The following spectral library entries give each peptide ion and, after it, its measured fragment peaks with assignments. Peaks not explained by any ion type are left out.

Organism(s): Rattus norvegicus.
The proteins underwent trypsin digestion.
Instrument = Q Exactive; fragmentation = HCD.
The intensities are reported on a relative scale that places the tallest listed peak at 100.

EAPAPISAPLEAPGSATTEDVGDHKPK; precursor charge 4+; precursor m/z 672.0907
183.1494   100 PI-28 internal
769.8752   92 y15^2+
244.1657   78 y2
340.1864   73 PLE internal
211.1444   57 PI internal
411.2233   53 APLE internal
280.1289   49 b3-18
737.3839   47 b8
537.3008   41 PAPISA internal
509.3177   39 y4
173.0921   33 a2
379.2354   30 PAPI internal
155.0813   30 PG internal
780.4316   26 y7
1538.7438   25 y15
169.0976   24 AP internal
681.3712   24 y6
351.1606   23 b4-18
280.1656   22 PIS-18 internal
1125.5580   22 y10
805.3920   22 y16^2+
561.3016   22 b6-18
201.0870   20 b2
1226.5973   19 y11
298.1763   19 PIS internal
226.1553   18 y2-18
372.2604   18 y3
266.1595   18 HK internal
974.9767   18 y19^2+
760.8705   17 y15-18^2+
141.1021   16 AP-28 internal
895.4581   15 y8
242.1136   15 PGS internal
183.0760   15 b2-18
721.3458   14 y14^2+
648.3286   14 b7-18
947.5101   12 b10
666.3407   12 b7
1024.4976   12 y9
719.3679   11 b8-18
869.9139   11 y17^2+
298.1391   11 b3
513.5850   10 y15^3+
579.3165   10 b6
1441.6721   10 y14
Confidence: 99%

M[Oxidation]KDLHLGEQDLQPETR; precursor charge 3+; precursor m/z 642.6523
502.2607   100 y4
276.1666   37 y2
743.4026   29 y6
630.3173   28 y5
1172.5603   19 y10
858.4247   19 y7
175.1193   18 y1
613.3023   14 y5-17
212.1402   11 b2-64
244.0937   10 QD internal
391.1643   10 b3
577.3046   10 b5-64
986.4821   9 y8
754.3917   9 b6
251.1520   7 LH internal
592.2730   7 b10^2+
624.2843   6 b5-17
1183.5194   6 b10
405.2064   5 y3
793.3876   5 b7-18
187.0719   5 GE internal
306.6560   4 y5-18^2+
Confidence: 99%